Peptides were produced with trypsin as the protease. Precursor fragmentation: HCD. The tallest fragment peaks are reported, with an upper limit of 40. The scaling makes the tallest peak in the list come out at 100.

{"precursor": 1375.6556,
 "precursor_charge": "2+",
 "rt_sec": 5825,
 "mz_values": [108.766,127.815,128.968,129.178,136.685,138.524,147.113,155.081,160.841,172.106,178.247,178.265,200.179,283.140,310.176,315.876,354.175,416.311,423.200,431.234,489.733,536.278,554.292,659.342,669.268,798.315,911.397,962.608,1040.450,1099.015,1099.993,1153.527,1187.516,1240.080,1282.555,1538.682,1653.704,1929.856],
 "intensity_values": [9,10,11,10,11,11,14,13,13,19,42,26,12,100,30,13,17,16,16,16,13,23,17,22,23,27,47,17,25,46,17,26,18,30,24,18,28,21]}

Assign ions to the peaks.
y1 +K = 147.113 | y2 +Y = 310.176 | y5 +EDD = 669.268 | y6 +E = 798.315 | y7 +L = 911.397 | y8 +E = 1040.450 | y9 +L = 1153.527 | y10 +E = 1282.555 | y12 +QQ = 1538.682 | y13 +D = 1653.704 | y15 +YI = 1929.856 | y18²⁺ +PGL = 1099.015 | y21²⁺ +PGQ = 1240.080 | b6 = 554.292 | b6-H2O = 536.278 | int PG = 155.081 | int PGQ = 283.140 | int APGQ = 354.175 | int PGLYID = 659.342

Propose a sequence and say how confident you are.
LSAPGQPGLYIDQQELELEEDDYK 99%

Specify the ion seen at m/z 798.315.
The peak at m/z 798.315 is assigned to y6, which represents the last 6 residues (EEDDYK), charge 1+.

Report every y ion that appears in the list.
y1, y2, y5, y6, y7, y8, y9, y10, y12, y13, y15, y18 and y21.

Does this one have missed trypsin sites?
No.